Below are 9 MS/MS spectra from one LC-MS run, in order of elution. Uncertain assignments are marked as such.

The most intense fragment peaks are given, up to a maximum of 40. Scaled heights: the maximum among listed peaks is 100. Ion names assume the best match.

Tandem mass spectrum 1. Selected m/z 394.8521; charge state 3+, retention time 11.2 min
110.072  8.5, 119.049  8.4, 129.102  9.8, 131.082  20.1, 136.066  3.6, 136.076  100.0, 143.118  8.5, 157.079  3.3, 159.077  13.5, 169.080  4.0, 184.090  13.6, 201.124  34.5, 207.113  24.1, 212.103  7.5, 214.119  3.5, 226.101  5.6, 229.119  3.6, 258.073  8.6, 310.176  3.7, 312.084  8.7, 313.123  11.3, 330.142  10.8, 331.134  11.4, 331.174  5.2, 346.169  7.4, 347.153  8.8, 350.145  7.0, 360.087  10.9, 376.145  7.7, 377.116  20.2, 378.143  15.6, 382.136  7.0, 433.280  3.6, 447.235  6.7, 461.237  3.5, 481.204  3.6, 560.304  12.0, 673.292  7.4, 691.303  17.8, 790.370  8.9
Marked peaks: y2 +YK (310.176); y3 +H (447.235); y5 +ED (691.303); y6 +V (790.370); y1-H2O (129.102); y5-H2O (673.292); a2 (207.113); internal-EDH (382.136); internal-VEDH (481.204); immonium H (110.072); immonium Y (136.076)
Sequences that fit: {"YASAVEDHYK": "80%"}

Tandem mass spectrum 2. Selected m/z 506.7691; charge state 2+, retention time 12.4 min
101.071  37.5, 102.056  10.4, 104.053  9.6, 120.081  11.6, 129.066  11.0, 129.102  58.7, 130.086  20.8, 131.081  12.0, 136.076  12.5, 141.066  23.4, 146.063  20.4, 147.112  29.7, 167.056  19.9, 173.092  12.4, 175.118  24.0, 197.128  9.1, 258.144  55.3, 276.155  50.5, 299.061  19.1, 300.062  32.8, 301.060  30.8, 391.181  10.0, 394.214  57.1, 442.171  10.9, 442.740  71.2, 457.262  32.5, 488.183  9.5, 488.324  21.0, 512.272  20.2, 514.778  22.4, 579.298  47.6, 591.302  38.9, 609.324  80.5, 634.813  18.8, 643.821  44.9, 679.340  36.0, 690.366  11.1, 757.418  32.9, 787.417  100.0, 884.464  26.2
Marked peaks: y1 +K (147.112); y2 +E (276.155); y3 +D (391.181); y5 +TV (591.302); y6 +V (690.366); y7 +P (787.417); y7++ (394.214); y8 +P (884.464); y8++ (442.740); b2 +GA (129.066); y1-H2O (129.102); y1-NH3 (130.086); y2-H2O (258.144); a2 (101.071); internal-PV (197.128); internal-PVTVD (512.272); internal-PPVTVD (609.324); immonium E (102.056)
Sequences that fit: {"GAPPVTVDEK": "98%"}
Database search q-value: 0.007

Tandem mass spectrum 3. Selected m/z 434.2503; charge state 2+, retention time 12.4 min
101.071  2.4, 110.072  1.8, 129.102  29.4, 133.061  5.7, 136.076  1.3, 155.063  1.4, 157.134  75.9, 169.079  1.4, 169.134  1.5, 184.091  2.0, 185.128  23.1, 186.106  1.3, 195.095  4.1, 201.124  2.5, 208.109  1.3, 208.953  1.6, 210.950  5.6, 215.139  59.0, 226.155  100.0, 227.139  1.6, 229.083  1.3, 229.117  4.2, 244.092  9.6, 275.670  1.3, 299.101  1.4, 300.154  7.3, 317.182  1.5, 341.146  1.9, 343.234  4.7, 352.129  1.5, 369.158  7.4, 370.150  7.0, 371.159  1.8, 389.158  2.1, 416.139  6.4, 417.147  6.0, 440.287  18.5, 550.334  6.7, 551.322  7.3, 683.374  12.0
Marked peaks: y2 +PV (215.139); y3 +K (343.234); y4 +P (440.287); y6 +DQ (683.374); b2 +AL (185.128); b3 +D (300.154); y5-NH3 (551.322); a2 (157.134); internal-LD-CO (201.124); internal-PK (226.155); internal-LD (229.117); internal-DQ (244.092); internal-DQP (341.146); immonium Q (101.071)
Sequences that fit: {"ALDQPKPV": "85%"}
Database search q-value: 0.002

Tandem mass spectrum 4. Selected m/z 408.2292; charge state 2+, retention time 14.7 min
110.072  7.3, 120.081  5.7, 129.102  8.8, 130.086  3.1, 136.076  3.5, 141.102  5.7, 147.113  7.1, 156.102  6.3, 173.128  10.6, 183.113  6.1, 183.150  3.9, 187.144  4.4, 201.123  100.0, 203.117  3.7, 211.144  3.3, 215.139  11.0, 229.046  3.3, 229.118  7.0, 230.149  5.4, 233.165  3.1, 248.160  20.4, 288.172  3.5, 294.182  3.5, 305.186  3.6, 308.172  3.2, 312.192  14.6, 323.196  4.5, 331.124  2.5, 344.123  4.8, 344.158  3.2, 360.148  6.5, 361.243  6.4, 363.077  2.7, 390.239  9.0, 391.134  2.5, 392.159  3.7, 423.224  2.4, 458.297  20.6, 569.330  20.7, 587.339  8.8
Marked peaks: y1 +K (147.113); y2 +T (248.160); y3 +L (361.243); y4 +P (458.297); y5 +E (587.339); b2 +DI (229.118); y1-H2O (129.102); y1-NH3 (130.086); y2-H2O (230.149); y5-H2O (569.330); a2 (201.123); internal-PL-CO (183.150); internal-LT-CO (187.144); internal-PL (211.144); internal-LT (215.139); internal-PLT-H2O (294.182); internal-PLT (312.192)
Sequences that fit: {"DIEPLTK": "70%", "DLEPLTK": "20%"}
Leucine and isoleucine cannot be told apart here.

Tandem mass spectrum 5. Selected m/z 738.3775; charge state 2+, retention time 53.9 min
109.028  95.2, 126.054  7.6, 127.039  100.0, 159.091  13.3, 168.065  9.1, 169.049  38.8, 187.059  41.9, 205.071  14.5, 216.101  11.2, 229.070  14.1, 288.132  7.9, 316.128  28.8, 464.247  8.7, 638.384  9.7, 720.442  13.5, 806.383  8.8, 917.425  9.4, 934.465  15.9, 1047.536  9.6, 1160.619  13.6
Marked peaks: y4 (464.247); y8 (934.465); y9 +L (1047.536); y10 +L (1160.619); b2 +WE (316.128); y8-NH3 (917.425); a2 (288.132); immonium W (159.091)
Sequences that fit: {"WELLQQVDTSTR": "90%"}
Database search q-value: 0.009

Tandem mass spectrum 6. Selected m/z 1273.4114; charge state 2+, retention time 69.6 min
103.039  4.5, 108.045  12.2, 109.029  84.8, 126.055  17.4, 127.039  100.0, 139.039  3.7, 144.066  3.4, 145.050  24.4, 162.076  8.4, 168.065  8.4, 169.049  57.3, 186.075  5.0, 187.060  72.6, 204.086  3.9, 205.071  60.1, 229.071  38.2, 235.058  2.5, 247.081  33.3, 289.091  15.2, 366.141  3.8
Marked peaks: no assignments
Sequences that fit: not identified

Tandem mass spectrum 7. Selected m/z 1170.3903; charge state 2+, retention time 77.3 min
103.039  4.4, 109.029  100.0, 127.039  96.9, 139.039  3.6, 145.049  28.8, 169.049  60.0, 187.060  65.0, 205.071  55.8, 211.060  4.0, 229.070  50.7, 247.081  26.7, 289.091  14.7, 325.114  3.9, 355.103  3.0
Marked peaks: no assignments
Sequences that fit: no peptide assigned

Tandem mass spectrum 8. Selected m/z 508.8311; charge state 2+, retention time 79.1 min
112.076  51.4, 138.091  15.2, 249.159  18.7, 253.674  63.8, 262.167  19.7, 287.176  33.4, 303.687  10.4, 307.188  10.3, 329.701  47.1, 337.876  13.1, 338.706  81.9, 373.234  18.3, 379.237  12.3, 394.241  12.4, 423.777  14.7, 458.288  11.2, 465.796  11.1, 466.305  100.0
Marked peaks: no assignments
Sequences that fit: unassigned

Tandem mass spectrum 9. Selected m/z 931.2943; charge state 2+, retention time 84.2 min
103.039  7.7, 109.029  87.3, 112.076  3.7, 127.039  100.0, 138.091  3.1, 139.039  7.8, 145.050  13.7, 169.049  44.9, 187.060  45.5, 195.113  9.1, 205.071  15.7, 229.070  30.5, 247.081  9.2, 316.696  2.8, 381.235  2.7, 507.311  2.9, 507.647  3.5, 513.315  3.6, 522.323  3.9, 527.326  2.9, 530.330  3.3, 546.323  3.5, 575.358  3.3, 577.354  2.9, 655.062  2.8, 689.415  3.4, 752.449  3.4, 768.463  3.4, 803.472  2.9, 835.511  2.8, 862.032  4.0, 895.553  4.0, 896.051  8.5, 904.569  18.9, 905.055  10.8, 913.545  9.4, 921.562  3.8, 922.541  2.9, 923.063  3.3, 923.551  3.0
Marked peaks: no assignments
Sequences that fit: no reliable match

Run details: Live conidia washed in ammonium bicarbonate, shaved with trypsin for 5 min, filtered and dried; secreted proteins purified by C4 SPE and digested. Nano-RSLC C18 reversed-phase, Q Exactive Plus/HF, positive mode, Top10 DDA with HCD. Protease used: trypsin.